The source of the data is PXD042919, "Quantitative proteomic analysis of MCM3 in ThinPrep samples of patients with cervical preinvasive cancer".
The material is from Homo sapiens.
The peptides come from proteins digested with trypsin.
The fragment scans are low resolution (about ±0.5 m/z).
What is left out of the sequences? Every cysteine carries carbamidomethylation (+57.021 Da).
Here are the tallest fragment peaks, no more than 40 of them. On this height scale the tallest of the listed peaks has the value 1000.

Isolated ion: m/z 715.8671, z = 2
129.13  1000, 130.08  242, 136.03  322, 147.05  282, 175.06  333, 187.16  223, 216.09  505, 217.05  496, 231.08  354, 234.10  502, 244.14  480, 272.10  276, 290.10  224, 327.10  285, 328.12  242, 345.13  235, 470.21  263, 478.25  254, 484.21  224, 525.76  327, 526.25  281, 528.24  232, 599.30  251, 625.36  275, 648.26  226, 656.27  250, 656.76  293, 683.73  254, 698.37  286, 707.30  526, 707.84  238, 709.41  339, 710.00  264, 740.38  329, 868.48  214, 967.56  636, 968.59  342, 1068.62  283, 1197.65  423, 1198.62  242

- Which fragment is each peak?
  m/z 234.10: y2 +NT
m/z 478.25: b4
m/z 625.36: b5 +F
m/z 740.38: b6 +D
m/z 868.48: b7 +Q
m/z 967.56: b8 +V
m/z 1068.62: b9 +T
m/z 1197.65: b10 +E
m/z 599.30: b10++
m/z 216.09: y2-H2O
m/z 345.13: y3-H2O
m/z 707.30: precursor-H2O++
m/z 707.84: precursor-NH3++
m/z 968.59: b8 isotope
m/z 1198.62: b10 isotope

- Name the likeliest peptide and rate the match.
  KVLHFDQVTENT
Estimated probability: 0.99
Lower-ranked matches: none

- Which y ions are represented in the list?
  y2.